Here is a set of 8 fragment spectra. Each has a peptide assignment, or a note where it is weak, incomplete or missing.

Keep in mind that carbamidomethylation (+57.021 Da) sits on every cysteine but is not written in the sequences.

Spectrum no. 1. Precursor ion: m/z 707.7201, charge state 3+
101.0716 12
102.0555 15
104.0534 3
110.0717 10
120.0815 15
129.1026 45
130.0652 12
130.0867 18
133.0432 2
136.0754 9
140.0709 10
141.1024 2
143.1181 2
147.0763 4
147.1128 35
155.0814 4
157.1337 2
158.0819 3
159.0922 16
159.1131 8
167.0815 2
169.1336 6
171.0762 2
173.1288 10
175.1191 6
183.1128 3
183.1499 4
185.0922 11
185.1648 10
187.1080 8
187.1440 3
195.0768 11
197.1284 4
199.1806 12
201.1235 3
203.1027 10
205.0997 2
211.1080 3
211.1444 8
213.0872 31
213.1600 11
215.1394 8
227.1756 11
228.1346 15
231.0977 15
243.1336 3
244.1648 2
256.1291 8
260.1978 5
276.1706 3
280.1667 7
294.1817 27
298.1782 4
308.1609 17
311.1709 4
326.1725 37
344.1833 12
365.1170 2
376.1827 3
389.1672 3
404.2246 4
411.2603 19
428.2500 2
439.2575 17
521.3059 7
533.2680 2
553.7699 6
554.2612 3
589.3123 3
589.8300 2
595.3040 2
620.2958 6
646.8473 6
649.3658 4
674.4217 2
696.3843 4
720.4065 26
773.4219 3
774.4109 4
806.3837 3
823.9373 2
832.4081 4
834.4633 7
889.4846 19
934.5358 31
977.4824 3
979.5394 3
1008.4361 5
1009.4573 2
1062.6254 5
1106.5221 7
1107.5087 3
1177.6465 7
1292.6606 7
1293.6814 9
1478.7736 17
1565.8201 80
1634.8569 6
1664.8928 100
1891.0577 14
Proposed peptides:
* ETIIVSSVDDKTLAQNIFK 0.99
PTMs: none | Calculated monoisotopic mass: 2120.1365 Da
Ions assigned: 1664.89: y15 | 1565.82: y14 | 129.10: y1-H2O | 326.17: b3-H2O | 147.11: y1 | 213.09: b2-H2O | 934.54: y8 | 294.18: y2 | 720.41: y6 | 889.48: y16 2+ | 130.09: y1-NH3 | 1478.77: y13 | 439.26: b4-H2O | 231.10: b2 | 228.13: internal NI | 120.08: imm. F | 102.06: a1 | 1891.06: y17 | 101.07: imm. Q | 199.18: internal II-CO | 344.18: b3 | 227.18: internal II | 213.16: internal IV | 203.10: a2 | 185.16: internal IV-CO | 215.14: internal TI | 159.11: internal VS-CO | 187.11: internal VS | 1292.66: y11 | 1177.65: y10 | 521.31: y4 | 646.85: y11 2+ | 1062.63: y9 | 696.38: y12 2+ | 774.41: y14-H2O 2+ | 197.13: internal TI-H2O | 649.37: y5 | 389.17: internal SSVD | 276.17: y2-H2O | 187.14: internal TI-CO | 823.94: y15-H2O 2+

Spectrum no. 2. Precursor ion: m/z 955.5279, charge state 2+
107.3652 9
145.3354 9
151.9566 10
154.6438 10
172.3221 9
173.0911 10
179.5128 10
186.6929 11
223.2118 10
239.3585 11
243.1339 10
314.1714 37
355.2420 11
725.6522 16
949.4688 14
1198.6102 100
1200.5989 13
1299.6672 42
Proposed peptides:
* AELLAITPFTYVGYVPR 0.60
Ions assigned: 1198.61: y10 | 1299.67: y11 | 314.17: b3 | 173.09: a2 | 243.13: internal EL

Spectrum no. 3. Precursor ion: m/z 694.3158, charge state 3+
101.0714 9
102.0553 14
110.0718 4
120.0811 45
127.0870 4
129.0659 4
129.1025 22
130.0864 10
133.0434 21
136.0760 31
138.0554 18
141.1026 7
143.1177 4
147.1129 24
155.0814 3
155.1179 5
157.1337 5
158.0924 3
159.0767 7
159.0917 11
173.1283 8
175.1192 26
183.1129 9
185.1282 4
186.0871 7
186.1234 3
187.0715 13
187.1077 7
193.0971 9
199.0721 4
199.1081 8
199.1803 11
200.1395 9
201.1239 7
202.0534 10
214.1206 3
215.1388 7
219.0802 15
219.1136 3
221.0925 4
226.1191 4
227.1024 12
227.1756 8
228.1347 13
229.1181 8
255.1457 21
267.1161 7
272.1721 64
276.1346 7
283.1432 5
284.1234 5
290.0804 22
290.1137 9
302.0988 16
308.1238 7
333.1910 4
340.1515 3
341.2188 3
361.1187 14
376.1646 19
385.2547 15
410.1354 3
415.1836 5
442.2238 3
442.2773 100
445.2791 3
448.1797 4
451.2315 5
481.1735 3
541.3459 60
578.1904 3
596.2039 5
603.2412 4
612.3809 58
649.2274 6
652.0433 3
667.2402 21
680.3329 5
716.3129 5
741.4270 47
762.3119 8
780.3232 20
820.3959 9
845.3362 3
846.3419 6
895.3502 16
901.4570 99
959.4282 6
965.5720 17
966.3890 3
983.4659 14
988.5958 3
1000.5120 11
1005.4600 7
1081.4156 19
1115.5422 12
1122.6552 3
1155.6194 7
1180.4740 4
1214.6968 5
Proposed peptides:
* AM[Oxidation]FDDALDADVCEAVGLPR 0.99
PTMs: oxidation on M2 | Calculated monoisotopic mass: 2079.9241 Da
Ions assigned: 442.28: y4 | 901.46: y8 | 272.17: y2 | 541.35: y5 | 612.38: y6 | 741.43: y7 | 120.08: imm. F | 175.12: y1 | 290.08: internal CE | 667.24: b6 | 133.04: imm. C(cam) | 255.15: y2-NH3 | 780.32: b7 | 1081.42: b10 | 895.35: b8 | 302.10: internal DDA | 219.08: b2 | 385.25: y3 | 102.06: imm. E | 361.12: internal CEA | 228.13: internal AVG | 187.07: internal DA | 1115.54: y10 | 762.31: b7-H2O | 229.12: internal LD | 201.12: internal LD-CO | 159.08: internal DA-CO | 1005.46: y18 2+ | 649.23: b6-H2O | 451.23: y8 2+ | 157.13: internal AL-CO | 596.20: b5 | 415.18: internal DDAL | 185.13: internal AL | 1180.47: b11 | 603.24: b6-CH4SO | 481.17: b4 | 578.19: b5-H2O | 410.14: internal M[Oxidation]FD | 155.08: b2-CH4SO | 966.39: b9 | 442.22: y8-H2O 2+ | 158.09: y1-NH3 | 341.22: internal AVGL

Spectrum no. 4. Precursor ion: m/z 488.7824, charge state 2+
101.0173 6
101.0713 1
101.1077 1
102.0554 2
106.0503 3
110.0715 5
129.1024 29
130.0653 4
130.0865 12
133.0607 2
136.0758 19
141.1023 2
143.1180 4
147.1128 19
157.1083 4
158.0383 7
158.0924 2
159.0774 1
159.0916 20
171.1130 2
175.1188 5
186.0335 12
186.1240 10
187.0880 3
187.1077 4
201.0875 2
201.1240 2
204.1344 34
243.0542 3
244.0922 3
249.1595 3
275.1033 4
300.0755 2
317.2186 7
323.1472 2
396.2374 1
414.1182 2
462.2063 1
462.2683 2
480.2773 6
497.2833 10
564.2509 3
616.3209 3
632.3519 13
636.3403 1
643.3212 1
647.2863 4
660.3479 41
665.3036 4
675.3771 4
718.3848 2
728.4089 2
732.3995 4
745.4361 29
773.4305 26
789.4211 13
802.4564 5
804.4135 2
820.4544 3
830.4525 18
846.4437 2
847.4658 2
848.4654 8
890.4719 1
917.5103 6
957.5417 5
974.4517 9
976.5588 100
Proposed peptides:
* RPAATYLGK 0.99
PTMs: none | Calculated monoisotopic mass: 975.5502 Da
Ions assigned: 976.56: p | 660.35: b6 | 204.13: y2 | 129.10: y1-H2O | 745.44: a7 | 773.43: b7 | 136.08: imm. Y | 147.11: y1 | 830.45: b8 | 632.35: a6 | 130.09: y1-NH3 | 186.12: y2-H2O | 497.28: b5 | 317.22: y3 | 480.28: y4 | 802.46: a8 | 187.11: y2-NH3 | 820.45: y8 | 462.27: y4-H2O | 396.24: b4 | 643.32: b6-NH3 | 101.11: imm. K

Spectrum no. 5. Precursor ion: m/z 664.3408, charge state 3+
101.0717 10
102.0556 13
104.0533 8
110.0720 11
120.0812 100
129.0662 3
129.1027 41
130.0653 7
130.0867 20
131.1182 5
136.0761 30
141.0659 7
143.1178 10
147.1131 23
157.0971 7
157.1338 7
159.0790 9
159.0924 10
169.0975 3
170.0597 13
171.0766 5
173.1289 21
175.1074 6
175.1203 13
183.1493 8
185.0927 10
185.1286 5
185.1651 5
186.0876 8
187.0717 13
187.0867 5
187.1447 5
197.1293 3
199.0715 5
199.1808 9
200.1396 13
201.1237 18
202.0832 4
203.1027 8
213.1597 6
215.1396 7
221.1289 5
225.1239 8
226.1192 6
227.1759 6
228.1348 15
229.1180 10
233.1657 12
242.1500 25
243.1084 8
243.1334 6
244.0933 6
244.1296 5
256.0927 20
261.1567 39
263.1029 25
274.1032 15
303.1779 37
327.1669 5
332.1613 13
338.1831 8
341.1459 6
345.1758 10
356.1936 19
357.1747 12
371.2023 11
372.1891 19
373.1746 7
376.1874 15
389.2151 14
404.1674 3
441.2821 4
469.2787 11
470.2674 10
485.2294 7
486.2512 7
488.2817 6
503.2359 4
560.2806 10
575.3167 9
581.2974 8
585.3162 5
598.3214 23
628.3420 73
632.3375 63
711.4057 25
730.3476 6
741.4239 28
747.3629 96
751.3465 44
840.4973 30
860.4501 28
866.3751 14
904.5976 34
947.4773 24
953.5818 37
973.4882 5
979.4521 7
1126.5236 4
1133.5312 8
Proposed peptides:
* LQNIELFDASLDGSVQNK 0.99
PTMs: none | Calculated monoisotopic mass: 1990.0007 Da
Ions assigned: 120.08: imm. F | 747.36: y7 | 632.34: y6 | 129.10: y1-H2O | 261.16: y2 | 860.45: y8 | 711.41: b6 | 242.15: b2 | 947.48: y9 | 598.32: b5 | 147.11: y1 | 130.09: y1-NH3 | 256.09: internal DAS-H2O | 372.19: y3-NH3 | 356.19: b3 | 376.19: internal LFD | 274.10: internal DAS | 389.22: y3 | 102.06: imm. E | 357.17: internal NIE | 469.28: b4 | 371.20: y3-H2O | 101.07: imm. Q | 575.32: y5 | 338.18: b3-H2O | 581.30: b5-NH3 | 225.12: b2-NH3 | 373.17: internal SLDG | 488.28: y4 | 244.13: y2-NH3 | 441.28: a4

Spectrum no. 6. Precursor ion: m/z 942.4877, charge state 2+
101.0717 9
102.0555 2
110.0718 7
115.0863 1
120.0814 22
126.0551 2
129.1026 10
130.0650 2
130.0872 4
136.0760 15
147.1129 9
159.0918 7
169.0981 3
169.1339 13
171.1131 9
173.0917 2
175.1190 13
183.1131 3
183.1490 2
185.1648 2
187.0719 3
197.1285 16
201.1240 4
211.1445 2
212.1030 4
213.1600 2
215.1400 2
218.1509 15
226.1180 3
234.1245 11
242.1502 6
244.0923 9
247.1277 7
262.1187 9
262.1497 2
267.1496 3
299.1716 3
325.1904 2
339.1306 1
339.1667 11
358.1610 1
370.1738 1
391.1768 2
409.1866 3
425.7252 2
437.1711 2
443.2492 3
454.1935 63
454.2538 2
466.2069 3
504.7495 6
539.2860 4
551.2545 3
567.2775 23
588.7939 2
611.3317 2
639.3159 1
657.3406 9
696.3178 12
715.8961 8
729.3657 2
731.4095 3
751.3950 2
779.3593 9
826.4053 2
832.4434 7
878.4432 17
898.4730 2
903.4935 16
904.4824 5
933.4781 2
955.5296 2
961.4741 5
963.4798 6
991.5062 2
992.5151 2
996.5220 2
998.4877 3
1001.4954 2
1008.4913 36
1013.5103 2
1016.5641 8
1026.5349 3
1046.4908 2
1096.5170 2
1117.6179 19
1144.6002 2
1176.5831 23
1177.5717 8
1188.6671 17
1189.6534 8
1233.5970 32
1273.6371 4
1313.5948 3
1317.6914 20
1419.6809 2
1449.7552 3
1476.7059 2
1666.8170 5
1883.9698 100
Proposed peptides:
* [Gln->pyro-Glu]-QVQDLEATIATLREDAK 0.99
PTMs: cyclisation to pyroglutamate on the N-terminus | Calculated monoisotopic mass: 1882.9636 Da
Ions assigned: 1883.97: p | 454.19: b4 | 567.28: b5 | 1317.69: y12 | 1117.62: y10 | 878.44: y16-NH3 2+ | 1188.67: y11 | 903.49: y8 | 218.15: y2 | 696.32: b6 | 339.17: b3 | 129.10: y1-H2O | 147.11: y1 | 101.07: imm. Q | 1016.56: y9 | 715.90: y13 2+ | 832.44: y7 | 963.48: b9-H2O | 1666.82: b15 | 130.09: y1-NH3 | 539.29: a5 | 201.12: y2-NH3 | 443.25: y8-H2O 2+ | 731.41: y6 | 183.11: a2 | 437.17: b4-NH3 | 933.48: p-H2O 2+ | 102.06: imm. E | 358.16: internal DLE

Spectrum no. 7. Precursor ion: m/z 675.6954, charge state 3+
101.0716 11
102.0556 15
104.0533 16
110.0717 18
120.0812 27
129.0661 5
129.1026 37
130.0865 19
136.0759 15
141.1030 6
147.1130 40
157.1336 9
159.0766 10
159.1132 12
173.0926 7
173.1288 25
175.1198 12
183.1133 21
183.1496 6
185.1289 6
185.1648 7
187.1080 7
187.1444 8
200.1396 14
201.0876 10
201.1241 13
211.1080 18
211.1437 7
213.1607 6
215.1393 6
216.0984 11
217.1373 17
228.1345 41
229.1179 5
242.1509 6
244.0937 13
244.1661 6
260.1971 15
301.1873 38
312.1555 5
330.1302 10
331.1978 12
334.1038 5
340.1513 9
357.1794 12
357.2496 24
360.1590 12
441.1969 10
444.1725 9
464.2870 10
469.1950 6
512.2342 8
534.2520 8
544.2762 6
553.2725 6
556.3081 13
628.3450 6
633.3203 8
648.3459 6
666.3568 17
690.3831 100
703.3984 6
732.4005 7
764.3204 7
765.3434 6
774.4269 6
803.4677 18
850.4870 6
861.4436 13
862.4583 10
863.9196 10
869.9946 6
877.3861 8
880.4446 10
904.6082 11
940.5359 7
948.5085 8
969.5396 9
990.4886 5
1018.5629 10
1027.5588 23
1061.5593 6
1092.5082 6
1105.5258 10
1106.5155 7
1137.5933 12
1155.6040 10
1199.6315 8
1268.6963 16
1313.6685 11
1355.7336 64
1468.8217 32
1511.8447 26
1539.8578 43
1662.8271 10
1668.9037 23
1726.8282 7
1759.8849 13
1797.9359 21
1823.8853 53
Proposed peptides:
* LNEEAISLQSHIPEGFIK 0.99
PTMs: none | Calculated monoisotopic mass: 2024.0579 Da
Ions assigned: 690.38: y6 | 1355.73: y12 | 1539.86: y14 | 228.13: b2 | 147.11: y1 | 129.10: y1-H2O | 1468.82: y13 | 120.08: imm. F | 173.13: internal IS-CO | 1668.90: y15 | 1027.56: y9 | 183.11: internal IS-H2O | 1797.94: y16 | 130.09: y1-NH3 | 110.07: imm. H | 211.11: b2-NH3 | 803.47: y7 | 1268.70: y11 | 102.06: imm. E | 260.20: y2 | 200.14: a2 | 201.12: internal IS | 244.09: internal NE | 357.18: b3 | 216.10: internal QS | 101.07: imm. Q | 330.13: internal EEA | 464.29: y4 | 201.09: internal EA | 444.17: internal NEEA | 157.13: internal AI-CO | 340.15: b3-NH3 | 211.14: internal IP | 173.09: internal EA-CO | 544.28: internal PEGFI | 183.15: internal IP-CO | 185.13: internal AI | 469.20: b4-NH3 | 242.15: internal LQ

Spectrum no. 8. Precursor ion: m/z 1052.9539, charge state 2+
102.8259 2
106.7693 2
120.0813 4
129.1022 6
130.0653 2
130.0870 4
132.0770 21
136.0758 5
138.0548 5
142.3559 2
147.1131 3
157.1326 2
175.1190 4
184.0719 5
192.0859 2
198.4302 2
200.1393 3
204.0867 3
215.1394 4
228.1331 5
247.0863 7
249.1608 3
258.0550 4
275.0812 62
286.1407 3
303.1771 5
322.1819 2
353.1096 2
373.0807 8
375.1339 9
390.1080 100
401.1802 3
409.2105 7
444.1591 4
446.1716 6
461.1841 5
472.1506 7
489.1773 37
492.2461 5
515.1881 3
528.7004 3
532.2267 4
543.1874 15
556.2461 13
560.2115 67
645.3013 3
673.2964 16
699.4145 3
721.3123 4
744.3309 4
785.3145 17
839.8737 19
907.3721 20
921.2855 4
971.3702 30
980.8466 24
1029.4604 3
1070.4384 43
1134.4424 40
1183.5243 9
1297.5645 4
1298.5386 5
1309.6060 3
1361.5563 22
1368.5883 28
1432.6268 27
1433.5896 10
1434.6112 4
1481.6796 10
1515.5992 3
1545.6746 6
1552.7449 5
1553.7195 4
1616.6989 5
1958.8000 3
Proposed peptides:
* NCDVAIANIYGENDM[Oxidation]FDK 0.99
PTMs: oxidation on M15 | Calculated monoisotopic mass: 2103.8878 Da
Ions assigned: 390.11: b3 | 560.21: b5 | 275.08: b2 | 1070.44: y9-CH4SO | 1134.44: y9 | 489.18: b4 | 971.37: y8 | 1432.63: y12 | 1361.56: y11 | 785.31: y6 | 673.30: b6 | 543.19: b5-NH3 | 556.25: y4 | 375.13: internal CDV | 1183.52: y10-CH4SO | 373.08: b3-NH3 | 247.09: a2 | 472.15: b4-NH3 | 409.21: y3 | 446.17: internal CDVA | 1545.67: y13 | 129.10: y1-H2O | 461.18: a4 | 1616.70: y14 | 136.08: imm. Y | 492.25: y4-CH4SO | 228.13: internal NI | 1434.61: b13 | 258.06: b2-NH3 | 130.09: y1-NH3 | 721.31: y6-CH4SO | 744.33: b7 | 120.08: imm. F | 1297.56: y11-CH4SO | 200.14: internal NI-CO | 1958.80: b17 | 645.30: a6 | 147.11: y1 | 286.14: internal DVA

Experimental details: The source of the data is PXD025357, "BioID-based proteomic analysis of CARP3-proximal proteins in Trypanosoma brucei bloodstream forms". The origin of the sample is Trypanosoma brucei. Enzyme used for proteolysis: trypsin. MS instrument: Q Exactive. Fragment peaks have been charge-reduced to 1+ wherever their charge could be determined.